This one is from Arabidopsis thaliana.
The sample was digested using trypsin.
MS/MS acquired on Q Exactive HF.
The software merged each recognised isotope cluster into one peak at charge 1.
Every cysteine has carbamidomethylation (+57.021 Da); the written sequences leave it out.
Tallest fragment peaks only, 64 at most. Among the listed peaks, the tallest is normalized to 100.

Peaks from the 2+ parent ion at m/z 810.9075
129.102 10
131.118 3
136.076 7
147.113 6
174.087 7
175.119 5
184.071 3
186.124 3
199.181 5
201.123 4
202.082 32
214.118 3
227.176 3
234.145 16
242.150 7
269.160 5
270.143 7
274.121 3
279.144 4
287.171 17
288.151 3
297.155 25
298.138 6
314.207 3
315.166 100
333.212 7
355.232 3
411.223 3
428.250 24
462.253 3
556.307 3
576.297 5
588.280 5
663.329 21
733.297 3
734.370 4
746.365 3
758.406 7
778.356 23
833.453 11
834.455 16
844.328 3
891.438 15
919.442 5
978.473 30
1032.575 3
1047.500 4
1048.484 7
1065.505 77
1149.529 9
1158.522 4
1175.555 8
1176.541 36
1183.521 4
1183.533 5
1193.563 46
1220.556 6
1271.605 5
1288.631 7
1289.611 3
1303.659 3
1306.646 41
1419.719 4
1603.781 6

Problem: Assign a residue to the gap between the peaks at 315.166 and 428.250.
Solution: They sit 113.084 apart, and that matches leucine or isoleucine (L/I) (residue mass 113.084).

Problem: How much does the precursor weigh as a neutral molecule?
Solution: With 1.00728 as the proton mass, (m/z − 1.00728) × 2 = 1619.800 Da.

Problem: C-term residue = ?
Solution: K, that is, lysine.

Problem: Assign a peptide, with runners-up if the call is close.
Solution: {"NSLLQSSLDSNEVSK": 0.99}

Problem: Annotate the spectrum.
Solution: 129.102 y1-H2O, 147.113 y1, 174.087 a2, 184.071 b2-H2O, 199.181 LL-CO internal, 201.123 SL internal, 202.082 b2, 227.176 LL internal, 234.145 y2, 242.150 LQ internal, 287.171 a3, 297.155 b3-H2O, 298.138 b3-NH3, 314.207 SLL internal, 315.166 b3, 333.212 y3, 355.232 LLQ internal, 411.223 b4-NH3, 428.250 b4, 462.253 y4, 556.307 b5, 576.297 y5, 588.280 y11-H2O^2, 663.329 y6, 778.356 y7, 891.438 y8, 978.473 y9, 1047.500 y10-H2O, 1048.484 y10-NH3, 1065.505 y10, 1175.555 y11-H2O, 1176.541 y11-NH3, 1193.563 y11, 1288.631 y12-H2O, 1289.611 y12-NH3, 1306.646 y12, 1419.719 y13

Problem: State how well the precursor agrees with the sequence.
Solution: Against the calculated m/z of 810.9074, the error is +0.1 ppm.